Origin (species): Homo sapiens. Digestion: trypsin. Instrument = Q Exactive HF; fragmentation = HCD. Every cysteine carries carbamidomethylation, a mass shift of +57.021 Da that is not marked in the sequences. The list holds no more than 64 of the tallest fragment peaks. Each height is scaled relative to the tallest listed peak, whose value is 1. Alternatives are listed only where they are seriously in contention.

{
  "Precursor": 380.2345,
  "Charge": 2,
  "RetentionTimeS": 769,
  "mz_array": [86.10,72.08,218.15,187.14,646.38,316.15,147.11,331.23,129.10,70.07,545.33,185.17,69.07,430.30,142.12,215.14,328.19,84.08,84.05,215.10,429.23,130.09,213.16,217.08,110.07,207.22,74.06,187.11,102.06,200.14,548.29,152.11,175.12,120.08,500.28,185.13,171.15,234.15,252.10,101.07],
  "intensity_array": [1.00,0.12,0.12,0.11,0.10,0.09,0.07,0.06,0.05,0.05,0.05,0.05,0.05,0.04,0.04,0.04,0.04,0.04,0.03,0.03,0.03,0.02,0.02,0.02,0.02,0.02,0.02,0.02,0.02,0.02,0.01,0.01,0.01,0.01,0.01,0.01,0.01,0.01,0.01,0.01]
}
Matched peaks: 147.11: y1 | 218.15: y2 | 331.23: y3 | 430.30: y4 | 545.33: y5 | 646.38: y6 | 215.14: b2 | 429.23: b4 | 129.10: y1-H2O | 130.09: y1-NH3 | 200.14: y2-H2O | 187.14: a2 | 185.13: LA internal | 185.17: VL-CO internal | 187.11: DV-CO internal | 213.16: VL internal | 215.10: DV internal | 217.08: TD internal | 316.15: TDV internal | 328.19: DVL internal | 72.08: imm. V | 74.06: imm. T | 84.08: imm. K-NH3 | 86.10: imm. L/I
ID: ITDVLAK
Probability correct: 0.85
Close rivals: TLVDIAK (prob. 0.15)
Another sequence also explains some of the peaks.
Formula: C34H62N8O11
Theoretical neutral mass: 758.4538 Da
Source protein: Protein CMSS1 (CMSS1, Q9BQ75)
Protein's organism: Homo sapiens